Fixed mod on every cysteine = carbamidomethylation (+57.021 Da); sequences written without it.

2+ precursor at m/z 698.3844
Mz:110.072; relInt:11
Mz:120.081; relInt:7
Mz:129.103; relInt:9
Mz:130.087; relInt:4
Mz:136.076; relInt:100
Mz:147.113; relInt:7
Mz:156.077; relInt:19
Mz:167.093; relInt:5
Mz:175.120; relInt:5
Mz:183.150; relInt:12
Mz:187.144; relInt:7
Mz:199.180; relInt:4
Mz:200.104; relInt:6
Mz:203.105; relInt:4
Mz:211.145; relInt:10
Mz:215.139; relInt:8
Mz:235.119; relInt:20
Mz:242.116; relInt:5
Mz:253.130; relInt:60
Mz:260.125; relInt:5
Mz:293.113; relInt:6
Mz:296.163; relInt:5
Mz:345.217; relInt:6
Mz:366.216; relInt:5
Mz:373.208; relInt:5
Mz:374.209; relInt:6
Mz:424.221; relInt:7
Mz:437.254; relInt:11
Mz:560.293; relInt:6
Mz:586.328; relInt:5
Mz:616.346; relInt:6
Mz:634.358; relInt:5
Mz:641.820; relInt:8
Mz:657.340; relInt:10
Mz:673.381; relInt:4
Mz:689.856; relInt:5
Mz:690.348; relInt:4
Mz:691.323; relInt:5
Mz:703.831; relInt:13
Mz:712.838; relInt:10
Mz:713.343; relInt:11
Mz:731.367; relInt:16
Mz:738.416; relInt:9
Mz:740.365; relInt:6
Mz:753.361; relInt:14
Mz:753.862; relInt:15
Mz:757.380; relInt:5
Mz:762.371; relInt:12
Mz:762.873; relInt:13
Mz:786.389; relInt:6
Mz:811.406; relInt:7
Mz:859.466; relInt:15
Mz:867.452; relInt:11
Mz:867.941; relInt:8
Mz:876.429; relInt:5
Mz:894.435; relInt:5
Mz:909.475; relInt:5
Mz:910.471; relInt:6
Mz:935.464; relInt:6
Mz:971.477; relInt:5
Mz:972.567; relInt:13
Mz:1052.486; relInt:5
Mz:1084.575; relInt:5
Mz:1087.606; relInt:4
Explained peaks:
175.120,y1
296.163,b3
424.221,b4
586.328,y10++
616.346,y5
634.358,y11-NH3++
731.367,y6
859.466,y7
909.475,b8
972.567,y8
Likeliest peptide: [Gln->pyro-Glu]-QIAQLKDELQAR, 0.90
PTMs: cyclisation to pyroglutamate on the N-terminus; Formula: C60H102N18O20; Calculated monoisotopic mass: 1394.7518 Da; Mass error: +1.8 ppm; Share of listed intensity explained: 13%; Cleavages seen: 8 of 11; Protein: Chondroitin sulfate N-acetylgalactosaminyltransferase 1 (Csgalnact1, Q8BJQ9); Residues: 76-87; Taxon: Mus musculus; Measured neutral mass: 1394.754 Da; Residues whose order the peaks leave open: Q1-I2, L9-A11

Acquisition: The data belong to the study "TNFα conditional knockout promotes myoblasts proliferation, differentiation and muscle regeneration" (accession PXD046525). Species of origin: Mus musculus. Sample conditions: material: primary myoblasts; genotype: floxed control (Tnf flox); time: 2 days differentiation; extract: nuclear protein fraction. Proteins were subjected to digestion with trypsin. Acquired on Orbitrap Exploris 480 with HCD.